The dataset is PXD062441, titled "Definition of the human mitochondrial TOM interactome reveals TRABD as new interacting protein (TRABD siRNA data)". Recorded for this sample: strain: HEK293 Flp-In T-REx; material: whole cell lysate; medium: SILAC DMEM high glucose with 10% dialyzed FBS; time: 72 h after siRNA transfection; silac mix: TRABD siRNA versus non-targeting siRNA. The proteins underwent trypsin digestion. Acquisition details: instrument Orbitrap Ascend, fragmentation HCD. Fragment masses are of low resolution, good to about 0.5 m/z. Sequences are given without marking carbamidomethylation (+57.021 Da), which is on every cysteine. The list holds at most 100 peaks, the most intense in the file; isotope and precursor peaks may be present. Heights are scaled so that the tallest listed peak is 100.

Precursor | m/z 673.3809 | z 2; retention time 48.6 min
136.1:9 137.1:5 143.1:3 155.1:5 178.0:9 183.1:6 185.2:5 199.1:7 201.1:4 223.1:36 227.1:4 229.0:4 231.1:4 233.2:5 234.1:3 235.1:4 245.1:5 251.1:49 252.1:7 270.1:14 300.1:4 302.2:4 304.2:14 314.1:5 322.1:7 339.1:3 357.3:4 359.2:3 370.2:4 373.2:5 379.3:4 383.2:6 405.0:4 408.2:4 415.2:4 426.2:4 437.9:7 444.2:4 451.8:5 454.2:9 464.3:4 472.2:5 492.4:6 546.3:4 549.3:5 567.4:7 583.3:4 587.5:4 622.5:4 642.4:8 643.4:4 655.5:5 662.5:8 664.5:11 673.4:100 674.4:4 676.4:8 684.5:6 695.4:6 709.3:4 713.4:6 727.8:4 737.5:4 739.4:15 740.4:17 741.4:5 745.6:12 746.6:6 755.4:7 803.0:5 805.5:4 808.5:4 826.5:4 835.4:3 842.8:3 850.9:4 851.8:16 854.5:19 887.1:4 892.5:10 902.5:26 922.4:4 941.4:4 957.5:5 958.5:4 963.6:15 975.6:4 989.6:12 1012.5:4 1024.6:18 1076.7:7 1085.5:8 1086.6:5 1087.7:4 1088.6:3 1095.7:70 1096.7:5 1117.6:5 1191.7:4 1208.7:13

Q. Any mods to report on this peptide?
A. Yes, report a heavy SILAC label on K13.

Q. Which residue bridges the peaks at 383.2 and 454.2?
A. Gap: 71.0 | Match: alanine (A) | Residue mass: 71.0

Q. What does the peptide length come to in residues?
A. 13 residues long.

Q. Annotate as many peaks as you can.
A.
y11: 1095.7
b2: 251.1
a2: 223.1
y8: 854.5
y10: 1024.6
b10: 963.6
b3-H2O: 304.2
y2: 270.1
y12: 1208.7
precursor-H2O^2: 664.5
b9: 892.5
y4: 454.2
b7: 662.5
b3: 322.1
b11: 1076.7
y3: 383.2
y6: 684.5
b5: 492.4
y1: 155.1
b2-H2O: 233.2
b6: 549.3
y11 isotope: 1096.7
a5: 464.3
b4: 379.3
y5: 583.3

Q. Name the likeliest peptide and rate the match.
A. HLAGLGLTEAIDK[Label:13C(6)15N(2)] (near certain, 99%)

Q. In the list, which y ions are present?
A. y1, y2, y3, y4, y5, y6, y8, y10, y11 and y12.

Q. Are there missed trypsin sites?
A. No, none.